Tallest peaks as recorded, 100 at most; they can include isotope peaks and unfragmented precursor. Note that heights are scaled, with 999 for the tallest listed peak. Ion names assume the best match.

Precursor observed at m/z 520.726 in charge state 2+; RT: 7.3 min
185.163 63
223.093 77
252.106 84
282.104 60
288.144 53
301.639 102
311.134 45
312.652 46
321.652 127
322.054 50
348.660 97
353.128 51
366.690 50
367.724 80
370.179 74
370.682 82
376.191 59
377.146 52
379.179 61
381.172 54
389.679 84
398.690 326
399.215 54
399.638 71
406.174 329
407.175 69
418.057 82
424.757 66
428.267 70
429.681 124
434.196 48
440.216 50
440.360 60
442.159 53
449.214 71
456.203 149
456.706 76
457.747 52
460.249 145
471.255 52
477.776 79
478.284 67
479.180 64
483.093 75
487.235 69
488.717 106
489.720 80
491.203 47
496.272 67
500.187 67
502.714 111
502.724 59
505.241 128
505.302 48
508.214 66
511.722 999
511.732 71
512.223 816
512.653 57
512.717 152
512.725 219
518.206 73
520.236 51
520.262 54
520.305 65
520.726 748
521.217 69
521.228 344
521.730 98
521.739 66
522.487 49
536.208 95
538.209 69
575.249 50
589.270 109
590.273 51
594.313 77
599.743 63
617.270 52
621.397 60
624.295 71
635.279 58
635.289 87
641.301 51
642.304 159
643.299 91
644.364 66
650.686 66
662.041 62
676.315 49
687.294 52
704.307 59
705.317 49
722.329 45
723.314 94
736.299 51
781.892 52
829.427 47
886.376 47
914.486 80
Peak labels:
m/z 406.17: y3
m/z 505.24: y4
m/z 642.30: y5
m/z 321.65: y5++
m/z 370.18: y6++
m/z 398.69: y7++
m/z 456.20: y8++
m/z 536.21: b5
m/z 635.28: b6
m/z 487.24: y4-H2O
m/z 624.30: y5-H2O
m/z 312.65: y5-H2O++
m/z 389.68: y7-H2O++
m/z 518.21: b5-H2O
m/z 617.27: b6-H2O
m/z 704.31: b7-H2O
m/z 508.21: a5
m/z 511.72: parent-H2O++
m/z 520.73: parent++
m/z 407.18: y3 isotope
m/z 456.71: y8++ isotope
m/z 512.22: parent-H2O++ isotope
m/z 512.73: parent-H2O++ 2nd isotope
m/z 521.23: parent++ isotope
m/z 521.73: parent++ 2nd isotope
m/z 705.32: b7-H2O isotope
Interpretation: EDGPHVSYH
Chance of being right: 99%
Taxon: Mus musculus
Residues whose order the peaks leave open: S7-H9

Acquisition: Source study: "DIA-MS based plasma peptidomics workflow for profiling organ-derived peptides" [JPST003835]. The sample derives from Mus musculus. Experimental condition: material: muscle; extract: endogenous peptide extract. No digest: the peptides were measured without adding a protease. Instrument used: timsTOF HT.